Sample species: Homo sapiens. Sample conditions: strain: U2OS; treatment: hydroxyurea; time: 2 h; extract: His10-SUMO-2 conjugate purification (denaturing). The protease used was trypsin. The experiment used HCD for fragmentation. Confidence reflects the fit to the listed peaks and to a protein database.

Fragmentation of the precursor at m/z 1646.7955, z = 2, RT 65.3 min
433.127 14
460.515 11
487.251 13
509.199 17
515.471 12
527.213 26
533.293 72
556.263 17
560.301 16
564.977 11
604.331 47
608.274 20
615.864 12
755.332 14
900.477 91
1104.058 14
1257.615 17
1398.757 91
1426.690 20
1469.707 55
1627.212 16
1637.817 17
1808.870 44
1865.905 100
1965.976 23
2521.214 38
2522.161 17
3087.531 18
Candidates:
1. QQDATVEPETEVVGPELPDDLEPQAAPTSTK as its M+1 isotope [0.60]
2. anything else [0.40]
Observed mass: 3291.576 Da (M+1 peak)
What each peak is:
y18	1865.91
y9	900.48
y5	533.29
y14	1469.71
y6	604.33
y17	1808.87
b5-NH3	527.21
b13	1426.69
y12	1257.62
int PETEV	556.26
b7-NH3	755.33